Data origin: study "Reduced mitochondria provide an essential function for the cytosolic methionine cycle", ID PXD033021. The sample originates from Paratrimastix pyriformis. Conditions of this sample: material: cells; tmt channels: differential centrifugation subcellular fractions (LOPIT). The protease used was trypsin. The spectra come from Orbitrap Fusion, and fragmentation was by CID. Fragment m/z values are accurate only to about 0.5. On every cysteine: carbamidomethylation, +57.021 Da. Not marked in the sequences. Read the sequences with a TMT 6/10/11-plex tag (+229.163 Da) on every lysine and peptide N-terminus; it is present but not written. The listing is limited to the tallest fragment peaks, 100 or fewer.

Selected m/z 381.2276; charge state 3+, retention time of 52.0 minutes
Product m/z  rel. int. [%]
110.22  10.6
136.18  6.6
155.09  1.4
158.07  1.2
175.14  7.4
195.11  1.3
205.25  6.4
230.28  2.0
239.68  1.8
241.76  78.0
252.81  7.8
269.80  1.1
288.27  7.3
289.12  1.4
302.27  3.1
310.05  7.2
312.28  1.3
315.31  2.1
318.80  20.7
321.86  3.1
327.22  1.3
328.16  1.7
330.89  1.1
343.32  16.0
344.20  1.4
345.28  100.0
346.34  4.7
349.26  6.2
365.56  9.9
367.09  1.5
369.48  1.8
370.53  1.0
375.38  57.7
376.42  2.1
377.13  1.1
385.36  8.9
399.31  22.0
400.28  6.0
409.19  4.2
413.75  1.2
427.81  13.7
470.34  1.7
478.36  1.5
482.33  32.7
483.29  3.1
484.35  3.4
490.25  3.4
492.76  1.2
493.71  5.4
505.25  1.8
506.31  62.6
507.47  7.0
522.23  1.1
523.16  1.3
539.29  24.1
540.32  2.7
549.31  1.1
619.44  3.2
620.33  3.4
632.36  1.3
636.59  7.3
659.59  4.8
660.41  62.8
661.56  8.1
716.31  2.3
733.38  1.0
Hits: {"IYPGHGIR": 0.99}
Modified residues: only the fixed ones; Monoisotopic mass: 1140.6607 Da; Error: +0.3 ppm; Intensity explained: 80%; Cleavages seen: 7 of 7; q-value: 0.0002; Organism: Paratrimastix pyriformis
Peak assignments: 110.22 immonium H, 136.18 immonium Y, 175.14 y1, 241.76 y4++, 288.27 y2, 315.31 a1, 318.80 y6++, 343.32 b1, 345.28 y3, 375.38 precursor-H2O+++, 399.31 b5++, 427.81 b6++, 482.33 y4, 483.29 y4 iso1, 484.35 b7++, 506.31 b2, 507.47 b2 iso1, 539.29 y5, 540.32 y5 iso1, 660.41 b4, 661.56 b4 iso1